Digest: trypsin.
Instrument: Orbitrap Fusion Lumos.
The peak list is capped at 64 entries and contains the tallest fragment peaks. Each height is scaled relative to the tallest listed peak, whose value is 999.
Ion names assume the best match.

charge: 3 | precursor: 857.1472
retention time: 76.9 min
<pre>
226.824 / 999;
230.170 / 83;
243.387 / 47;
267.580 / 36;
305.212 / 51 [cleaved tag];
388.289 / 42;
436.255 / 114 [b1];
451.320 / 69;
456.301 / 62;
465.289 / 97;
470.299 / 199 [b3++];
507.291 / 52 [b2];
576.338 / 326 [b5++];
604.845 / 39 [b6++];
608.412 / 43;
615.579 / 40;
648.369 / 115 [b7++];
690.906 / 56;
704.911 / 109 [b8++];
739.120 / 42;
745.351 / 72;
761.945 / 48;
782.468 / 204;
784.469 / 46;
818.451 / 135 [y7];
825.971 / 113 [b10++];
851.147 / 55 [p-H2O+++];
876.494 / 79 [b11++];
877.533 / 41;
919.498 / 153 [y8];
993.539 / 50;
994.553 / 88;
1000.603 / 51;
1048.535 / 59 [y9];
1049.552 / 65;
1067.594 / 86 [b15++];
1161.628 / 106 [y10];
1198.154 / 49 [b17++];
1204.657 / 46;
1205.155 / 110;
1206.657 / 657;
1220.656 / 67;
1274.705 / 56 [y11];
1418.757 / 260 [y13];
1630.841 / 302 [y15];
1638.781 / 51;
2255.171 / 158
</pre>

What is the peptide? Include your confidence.
(tmtpro)-MAK(tmtpro)PDGSIIETPITANFR (0.99)

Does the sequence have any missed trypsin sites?
The peptide contains none.

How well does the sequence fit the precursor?
The mass error is -1.3 ppm, as the calculated m/z is 857.1483.

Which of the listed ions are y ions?
y7, y8, y9, y10, y11, y13 and y15.